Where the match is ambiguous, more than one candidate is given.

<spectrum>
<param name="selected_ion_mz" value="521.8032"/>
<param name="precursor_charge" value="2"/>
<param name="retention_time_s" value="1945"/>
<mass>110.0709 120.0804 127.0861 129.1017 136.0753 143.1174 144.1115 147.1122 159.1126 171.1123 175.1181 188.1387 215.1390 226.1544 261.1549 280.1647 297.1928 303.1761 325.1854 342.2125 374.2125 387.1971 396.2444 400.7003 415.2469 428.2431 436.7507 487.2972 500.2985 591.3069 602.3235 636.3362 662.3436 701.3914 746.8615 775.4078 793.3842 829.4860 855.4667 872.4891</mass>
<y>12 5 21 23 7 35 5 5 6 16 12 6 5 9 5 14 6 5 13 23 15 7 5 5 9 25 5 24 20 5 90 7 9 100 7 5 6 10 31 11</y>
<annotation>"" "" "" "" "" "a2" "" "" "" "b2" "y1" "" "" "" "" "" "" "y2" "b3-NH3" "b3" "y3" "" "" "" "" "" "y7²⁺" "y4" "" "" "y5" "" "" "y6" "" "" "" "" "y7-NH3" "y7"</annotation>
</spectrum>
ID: GLK(carb)VDLAQR
Reliability: 90%
Mods: carbamylation on K3; Theoretical neutral mass: 1041.5931 Da; Precursor mass error: -1.2 ppm; Bonds covered: 7 of 8; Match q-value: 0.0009; Protein: Heterogeneous nuclear ribonucleoprotein U-like protein 2 (HNRNPUL2, Q1KMD3); Taxon: Homo sapiens; Neutral mass: 1041.592 Da

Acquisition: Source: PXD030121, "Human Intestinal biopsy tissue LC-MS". Taxonomy: Homo sapiens. The sample: material: colon biopsy tissue; clinical group: severe ulcerative colitis; treatment: none (no infliximab history). Cleavage enzyme: trypsin. These are HCD spectra acquired on Orbitrap Exploris 480.